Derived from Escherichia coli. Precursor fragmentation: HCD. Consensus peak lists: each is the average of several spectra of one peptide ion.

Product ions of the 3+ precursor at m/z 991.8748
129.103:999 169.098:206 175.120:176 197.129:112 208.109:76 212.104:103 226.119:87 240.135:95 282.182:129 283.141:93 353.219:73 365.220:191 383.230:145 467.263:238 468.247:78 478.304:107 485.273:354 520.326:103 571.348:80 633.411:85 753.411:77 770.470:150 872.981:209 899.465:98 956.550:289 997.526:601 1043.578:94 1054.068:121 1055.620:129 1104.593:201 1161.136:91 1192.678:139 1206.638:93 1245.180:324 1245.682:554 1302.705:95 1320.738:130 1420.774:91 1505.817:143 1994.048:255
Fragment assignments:
175.120	y1
520.326	y4
633.411	y5
770.470	y6
956.550	y7
1055.620	y8
1192.678	y9
1320.738	y11
1505.817	y13
753.411	y13++
899.465	y15++
1994.048	y17
997.526	y17++
1054.068	y18++
1104.593	y19++
1161.136	y20++
1245.180	y22++
485.273	b4
353.219	b3-H2O
467.263	b4-H2O
468.247	b4-NH3
169.098	PA internal
197.129	PV internal
212.104	NP internal
282.182	PAI internal
283.141	NPA internal
383.230	PAIT internal
1245.682	y22++ 13C
Assignment: EIKNPAITLPVYEGQGAHVWHLFVVR (almost certain)
PTMs: none
Chemical formula: C140H213N37O35
Monoisotopic mass: 2972.6025 Da
Share of listed intensity explained: 70%
Residues whose order the peaks leave open: E1-N4, P5-A6, P10-V11, Y12-E13, G14-Q15, G16-A17, F23-V25